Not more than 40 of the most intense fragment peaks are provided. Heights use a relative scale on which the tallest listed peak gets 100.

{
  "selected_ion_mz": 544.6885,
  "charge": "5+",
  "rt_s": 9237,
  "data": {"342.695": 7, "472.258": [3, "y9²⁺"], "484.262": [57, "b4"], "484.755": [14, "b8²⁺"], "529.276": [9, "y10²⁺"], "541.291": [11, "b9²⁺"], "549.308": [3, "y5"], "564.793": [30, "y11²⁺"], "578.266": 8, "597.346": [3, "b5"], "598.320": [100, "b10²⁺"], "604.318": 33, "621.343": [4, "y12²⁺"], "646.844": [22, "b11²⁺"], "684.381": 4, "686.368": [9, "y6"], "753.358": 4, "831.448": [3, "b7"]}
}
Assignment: RQQAIYAHLNPWIANGSIHAVTMK (0.99)
PTMs: none | Formula: C122H191N37O32S | Bonds covered: 13 of 23 | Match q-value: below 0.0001 | Taxon: Pseudomonas putida | Order not fixed by the main ion series: R1-A4, Y6-A7, G16-I18, A20-K24

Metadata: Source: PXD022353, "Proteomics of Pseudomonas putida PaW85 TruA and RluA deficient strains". The sample was taken from Pseudomonas putida KT2440. Sample conditions: strain: PaW85 (KT2440 isogenic); material: whole cells; genotype: wild type; medium: M9 glucose + casamino acids; time: mid-log phase. Protein digestion was performed with trypsin. Data acquired on LTQ Orbitrap XL.